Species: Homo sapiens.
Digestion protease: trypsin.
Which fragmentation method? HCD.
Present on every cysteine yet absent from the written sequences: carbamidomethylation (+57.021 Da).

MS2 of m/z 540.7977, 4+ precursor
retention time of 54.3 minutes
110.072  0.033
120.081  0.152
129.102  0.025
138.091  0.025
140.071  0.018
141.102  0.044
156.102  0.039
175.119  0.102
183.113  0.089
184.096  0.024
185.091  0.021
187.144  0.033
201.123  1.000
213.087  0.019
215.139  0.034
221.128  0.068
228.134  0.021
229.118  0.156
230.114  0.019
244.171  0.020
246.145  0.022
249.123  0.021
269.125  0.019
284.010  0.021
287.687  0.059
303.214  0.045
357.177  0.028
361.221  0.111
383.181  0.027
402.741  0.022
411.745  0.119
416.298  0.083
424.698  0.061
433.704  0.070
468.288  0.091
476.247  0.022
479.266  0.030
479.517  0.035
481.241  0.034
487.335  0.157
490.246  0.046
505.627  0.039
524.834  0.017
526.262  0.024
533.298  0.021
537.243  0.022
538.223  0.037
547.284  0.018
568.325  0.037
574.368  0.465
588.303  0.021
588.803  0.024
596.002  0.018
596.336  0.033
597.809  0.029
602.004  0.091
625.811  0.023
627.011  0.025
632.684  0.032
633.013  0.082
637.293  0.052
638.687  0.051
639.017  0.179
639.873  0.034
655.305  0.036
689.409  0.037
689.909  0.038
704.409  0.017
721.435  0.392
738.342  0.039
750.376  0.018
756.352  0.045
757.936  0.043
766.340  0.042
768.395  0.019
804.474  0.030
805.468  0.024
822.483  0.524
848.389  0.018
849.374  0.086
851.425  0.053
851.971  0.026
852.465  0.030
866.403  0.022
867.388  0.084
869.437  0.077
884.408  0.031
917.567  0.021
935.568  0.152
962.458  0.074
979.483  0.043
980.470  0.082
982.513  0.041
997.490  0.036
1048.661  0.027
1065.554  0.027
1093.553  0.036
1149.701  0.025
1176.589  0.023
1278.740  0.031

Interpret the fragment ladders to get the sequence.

Since the precursor at m/z 540.7977 has charge 4+, its neutral mass is 2159.162 Da.

The y ions, taken from the C-terminus, build up from water plus a proton (19.018):
y1 175.119: +156.101 = R
y2 303.214: +128.095 = K
y3 416.298: +113.084 = L/I
y4 487.335: +71.037 = A
y5 574.368: +87.033 = S
y6 721.435: +147.067 = F
y7 822.483: +101.048 = T
y8 935.568: +113.085 = L/I
y9 1048.661: +113.093 = L/I
y10 1149.701: +101.040 = T
y11 1278.740: +129.039 = E
Mass difference, last y ion to MH+: 881.43 = a gap of unknown composition

The b-ion series, read from the N-terminus, with a start of 1.007 (one proton):
b2 229.118: +228.111 = a gap that could be D + L/I, or E + V, or M + P
b3 357.177: +128.059 = Q

b 357.177 plus y 1278.740 differs from the neutral mass plus two protons by 525.26 = a gap of unknown composition

Partial sequence: <gap 228.111>Q<gap 525.26>ETLLTFSALKR. Mass does not tell L from I, so L stands for either.

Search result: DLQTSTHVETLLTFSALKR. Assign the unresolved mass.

228.111: DL, 228.111 by calculation
525.26: TSTHV, 525.255 by calculation
Calculated mass 2159.159 Da; observed 2159.162 Da.

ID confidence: 0.99
Assigned peaks: 110.072 is immonium H; 120.081 is immonium F; 175.119 is y1; 187.144 is internal TL-CO; 201.123 is a2; 215.139 is internal TL; 221.128 is internal TF-CO; 229.118 is b2; 230.114 is internal QT; 244.171 is y4++; 249.123 is internal TF; 287.687 is y5++; 303.214 is y2; 357.177 is b3; 361.221 is y6++; 383.181 is b7-H2O++; 402.741 is y7-H2O++; 411.745 is y7++; 416.298 is y3; 468.288 is y8++; 487.335 is y4; 505.627 is y13+++; 524.834 is y9++; 568.325 is y15+++; 574.368 is y5; 602.004 is y16+++; 639.873 is y11++; 689.409 is y12++; 689.909 is y12++ 13C; 704.409 is y6-NH3; 721.435 is y6; 757.936 is y13++; 766.340 is b7-NH3; 804.474 is y7-H2O; 822.483 is y7; 851.971 is y15++; 852.465 is y15++ 13C; 935.568 is y8; 1048.661 is y9; 1149.701 is y10; 1278.740 is y11